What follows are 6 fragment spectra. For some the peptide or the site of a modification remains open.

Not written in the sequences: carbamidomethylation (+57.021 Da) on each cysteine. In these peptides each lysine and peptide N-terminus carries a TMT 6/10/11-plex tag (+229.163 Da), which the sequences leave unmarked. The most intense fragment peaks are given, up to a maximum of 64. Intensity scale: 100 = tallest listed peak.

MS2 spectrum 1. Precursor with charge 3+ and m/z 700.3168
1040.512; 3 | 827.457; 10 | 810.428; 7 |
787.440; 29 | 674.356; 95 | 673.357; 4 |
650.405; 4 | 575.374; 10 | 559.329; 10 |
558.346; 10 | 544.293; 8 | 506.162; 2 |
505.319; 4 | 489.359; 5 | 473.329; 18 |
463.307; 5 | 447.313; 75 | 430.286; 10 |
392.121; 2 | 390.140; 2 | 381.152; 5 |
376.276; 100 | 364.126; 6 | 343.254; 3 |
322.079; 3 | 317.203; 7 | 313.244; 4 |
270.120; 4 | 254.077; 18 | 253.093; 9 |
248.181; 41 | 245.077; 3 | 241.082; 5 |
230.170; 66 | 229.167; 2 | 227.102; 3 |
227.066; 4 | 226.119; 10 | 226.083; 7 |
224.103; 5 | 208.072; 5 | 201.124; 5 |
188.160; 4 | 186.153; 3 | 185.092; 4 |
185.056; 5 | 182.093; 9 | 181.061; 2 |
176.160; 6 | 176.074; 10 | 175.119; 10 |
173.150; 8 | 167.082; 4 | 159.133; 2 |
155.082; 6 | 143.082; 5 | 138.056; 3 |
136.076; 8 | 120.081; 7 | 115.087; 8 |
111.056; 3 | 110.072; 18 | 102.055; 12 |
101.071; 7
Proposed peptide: SLEDISS[+79.9663]DS[+79.9663]SNQAK (20%) or SLEDIS[+79.9663]SDS[+79.9663]SNQAK (20%) or SLEDISSDS[+79.9663]S[+79.9663]NQAK (15%) or SLEDISS[+79.9663]DSS[+79.9663]NQAK (15%)
Precursor neutral mass: 2097.929 Da
Peak annotations under the best match:
- Imm-Q, 101.071
- Imm-E, 102.055
- IS internal, 201.124
- ED-H2O internal, 227.066
- intact tag, 230.170
- ED internal, 245.077
- b1+, 317.203
- y1+, 376.276
- b2+, 430.286
- y2+, 447.313
- y3-NH3+, 558.346
- b3+, 559.329
- y3+, 575.374
- b4+, 674.356
- b5+, 787.440

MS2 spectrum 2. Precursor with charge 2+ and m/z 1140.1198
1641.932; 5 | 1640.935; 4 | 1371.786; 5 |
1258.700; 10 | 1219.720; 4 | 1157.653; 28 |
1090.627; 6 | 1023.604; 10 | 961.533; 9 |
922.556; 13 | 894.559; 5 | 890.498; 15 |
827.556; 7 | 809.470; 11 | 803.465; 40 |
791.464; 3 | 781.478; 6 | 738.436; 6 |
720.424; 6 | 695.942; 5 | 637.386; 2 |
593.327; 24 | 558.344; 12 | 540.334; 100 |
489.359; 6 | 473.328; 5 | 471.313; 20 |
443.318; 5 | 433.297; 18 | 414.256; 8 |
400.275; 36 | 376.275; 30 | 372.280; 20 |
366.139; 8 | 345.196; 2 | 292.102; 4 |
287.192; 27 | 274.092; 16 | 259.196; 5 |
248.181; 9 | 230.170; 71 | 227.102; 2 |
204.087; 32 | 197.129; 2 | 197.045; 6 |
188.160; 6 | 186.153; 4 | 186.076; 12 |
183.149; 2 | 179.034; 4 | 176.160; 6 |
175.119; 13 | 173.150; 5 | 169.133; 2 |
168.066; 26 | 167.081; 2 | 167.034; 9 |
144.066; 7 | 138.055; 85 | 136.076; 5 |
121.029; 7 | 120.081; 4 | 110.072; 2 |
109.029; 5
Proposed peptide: unknown
Precursor neutral mass: 2278.225 Da

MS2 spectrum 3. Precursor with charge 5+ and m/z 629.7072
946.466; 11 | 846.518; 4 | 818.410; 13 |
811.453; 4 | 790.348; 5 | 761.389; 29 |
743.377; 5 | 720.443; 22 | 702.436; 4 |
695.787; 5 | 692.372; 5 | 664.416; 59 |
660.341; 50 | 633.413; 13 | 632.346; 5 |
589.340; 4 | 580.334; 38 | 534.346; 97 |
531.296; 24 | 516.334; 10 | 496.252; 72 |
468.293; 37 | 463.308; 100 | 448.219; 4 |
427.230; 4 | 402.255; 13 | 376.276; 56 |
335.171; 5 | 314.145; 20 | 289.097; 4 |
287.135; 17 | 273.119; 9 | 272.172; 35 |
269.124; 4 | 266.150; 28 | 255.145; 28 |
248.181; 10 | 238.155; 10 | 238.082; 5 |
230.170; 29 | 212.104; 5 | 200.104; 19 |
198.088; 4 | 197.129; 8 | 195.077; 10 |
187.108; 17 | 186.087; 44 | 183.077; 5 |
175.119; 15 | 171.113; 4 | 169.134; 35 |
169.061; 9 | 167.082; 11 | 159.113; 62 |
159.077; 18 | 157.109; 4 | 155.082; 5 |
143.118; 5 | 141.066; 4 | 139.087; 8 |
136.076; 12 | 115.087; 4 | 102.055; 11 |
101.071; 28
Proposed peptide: unassigned
Precursor neutral mass: 3143.500 Da

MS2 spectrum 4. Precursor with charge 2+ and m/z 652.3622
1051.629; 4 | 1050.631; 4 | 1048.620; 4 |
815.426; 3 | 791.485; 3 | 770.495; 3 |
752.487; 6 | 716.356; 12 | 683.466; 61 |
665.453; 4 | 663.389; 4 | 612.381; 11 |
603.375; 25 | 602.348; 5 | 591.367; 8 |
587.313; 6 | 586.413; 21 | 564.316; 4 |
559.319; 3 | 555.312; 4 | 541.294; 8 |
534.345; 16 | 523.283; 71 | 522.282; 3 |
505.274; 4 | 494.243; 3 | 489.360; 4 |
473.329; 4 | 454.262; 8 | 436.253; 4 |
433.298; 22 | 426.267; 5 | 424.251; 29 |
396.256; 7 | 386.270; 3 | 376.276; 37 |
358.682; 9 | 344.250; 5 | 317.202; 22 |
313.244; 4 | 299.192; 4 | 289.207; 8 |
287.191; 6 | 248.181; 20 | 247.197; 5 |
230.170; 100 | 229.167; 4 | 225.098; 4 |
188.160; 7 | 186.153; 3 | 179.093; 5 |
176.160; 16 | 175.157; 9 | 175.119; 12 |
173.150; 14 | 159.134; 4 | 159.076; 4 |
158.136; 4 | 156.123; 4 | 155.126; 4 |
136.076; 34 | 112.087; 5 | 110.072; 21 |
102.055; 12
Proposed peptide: SHS[+79.9663]PPLK (99%)
Calculated monoisotopic mass: 1302.7103 Da | Species: Homo sapiens | Precursor neutral mass: 1302.710 Da | Order taken from the database: none
Peak annotations:
- Imm-H, 110.072
- intact tag, 230.170
- a1+, 289.207
- b1+, 317.202
- y1+, 376.276
- a2+, 426.267
- b2-H2O+, 436.253
- b2+, 454.262
- y2+, 489.360
- b3-H3PO4+, 523.283
- y3+, 586.413
- precursor-H3PO4++, 603.375
- y4-H2O+, 665.453
- y4+, 683.466
- y5-H3PO4+, 752.487

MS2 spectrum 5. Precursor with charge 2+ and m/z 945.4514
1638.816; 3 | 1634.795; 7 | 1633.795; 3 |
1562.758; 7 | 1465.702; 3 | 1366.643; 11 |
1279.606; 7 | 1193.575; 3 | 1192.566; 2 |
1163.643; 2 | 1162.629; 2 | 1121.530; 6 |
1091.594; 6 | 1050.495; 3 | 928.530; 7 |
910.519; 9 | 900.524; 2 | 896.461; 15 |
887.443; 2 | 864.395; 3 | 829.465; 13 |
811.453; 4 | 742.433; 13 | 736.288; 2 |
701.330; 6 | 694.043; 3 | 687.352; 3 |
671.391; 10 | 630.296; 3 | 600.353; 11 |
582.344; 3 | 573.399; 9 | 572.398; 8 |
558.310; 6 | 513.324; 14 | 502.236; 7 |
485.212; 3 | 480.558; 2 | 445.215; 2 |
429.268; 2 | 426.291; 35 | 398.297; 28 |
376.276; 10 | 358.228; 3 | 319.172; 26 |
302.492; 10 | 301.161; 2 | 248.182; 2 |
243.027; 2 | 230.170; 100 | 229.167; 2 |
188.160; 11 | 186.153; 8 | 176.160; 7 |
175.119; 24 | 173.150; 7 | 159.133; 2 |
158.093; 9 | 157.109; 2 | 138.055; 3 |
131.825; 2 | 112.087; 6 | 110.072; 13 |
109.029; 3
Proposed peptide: PVSSAASVYAGAGGS[+79.9663]GSR (65%) or PVSSAASVYAGAGGSGS[+79.9663]R (35%)
Species: Homo sapiens | Precursor neutral mass: 1888.888 Da
Peak annotations under the best match:
- Imm-R-NH3, 112.087
- y1-H2O+, 157.109
- y1-NH3+, 158.093
- y1+, 175.119
- intact tag, 230.170
- y3-H2O+, 301.161
- y3+, 319.172
- a2+, 398.297
- b2+, 426.291
- y5-H3PO4+, 445.215
- y6-H3PO4+, 502.236
- b3+, 513.324
- b4-H2O+, 582.344
- b4+, 600.353
- y8-H3PO4+, 630.296
- b5+, 671.391
- y9-H3PO4+, 701.330
- b6+, 742.433
- b7-H2O+, 811.453
- b7+, 829.465
- y10-H3PO4+, 864.395
- precursor-H3PO4++, 896.461
- a8+, 900.524
- b8-H2O+, 910.519
- b8+, 928.530
- y12-H3PO4+, 1050.495
- b9+, 1091.594
- y13-H3PO4+, 1121.530
- b10+, 1162.629
- b10+ iso1, 1163.643
- y14-H3PO4+, 1192.566
- y15-H3PO4+, 1279.606
- y16-H3PO4+, 1366.643
- y17-H3PO4+, 1465.702

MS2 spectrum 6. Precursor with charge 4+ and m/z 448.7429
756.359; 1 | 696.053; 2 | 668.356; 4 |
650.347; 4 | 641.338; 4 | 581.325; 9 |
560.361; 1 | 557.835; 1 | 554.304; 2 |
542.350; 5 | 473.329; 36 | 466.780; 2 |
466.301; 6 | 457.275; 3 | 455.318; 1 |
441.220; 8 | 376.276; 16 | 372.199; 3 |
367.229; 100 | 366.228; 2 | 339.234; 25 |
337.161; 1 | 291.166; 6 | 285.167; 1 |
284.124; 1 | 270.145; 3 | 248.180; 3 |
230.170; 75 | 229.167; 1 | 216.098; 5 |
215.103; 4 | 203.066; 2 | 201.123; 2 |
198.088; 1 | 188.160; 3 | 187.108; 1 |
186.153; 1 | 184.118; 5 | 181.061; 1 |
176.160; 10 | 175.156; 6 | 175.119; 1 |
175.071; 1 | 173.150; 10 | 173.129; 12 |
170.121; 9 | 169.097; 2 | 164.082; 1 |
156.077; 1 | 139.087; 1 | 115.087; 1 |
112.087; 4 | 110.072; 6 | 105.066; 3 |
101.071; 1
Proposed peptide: HVDSLSQRS[+79.9663]PK (65%) or HVDSLS[+79.9663]QRSPK (30%)
Species: Homo sapiens | Precursor neutral mass: 1790.942 Da
Peak annotations under the best match:
- Imm-Q, 101.071
- Imm-H, 110.072
- Imm-R-NH3, 112.087
- SL-CO internal, 173.129
- DS-CO internal, 175.071
- b1++, 184.118
- VD-CO internal, 187.108
- SQ-H2O internal, 198.088
- SL internal, 201.123
- DS internal, 203.066
- VD internal, 215.103
- SQ internal, 216.098
- intact tag, 230.170
- QR internal, 285.167
- b3++, 291.166
- a1+, 339.234
- b1+, 367.229
- SQR internal, 372.199
- y1+, 376.276
- y2-H2O+, 455.318
- y6-H3PO4++, 457.275
- b2+, 466.301
- y2+, 473.329
- y3-H3PO4+, 542.350
- b3+, 581.325
- b4-H2O+, 650.347
- b4+, 668.356

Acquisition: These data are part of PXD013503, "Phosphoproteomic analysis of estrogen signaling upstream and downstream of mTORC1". The biological source of the sample is Homo sapiens. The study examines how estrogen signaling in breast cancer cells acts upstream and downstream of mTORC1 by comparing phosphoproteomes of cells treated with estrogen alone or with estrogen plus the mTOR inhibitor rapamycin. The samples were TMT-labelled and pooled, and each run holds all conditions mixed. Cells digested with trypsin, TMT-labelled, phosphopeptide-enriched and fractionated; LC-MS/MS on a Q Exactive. Data were collected on Q Exactive.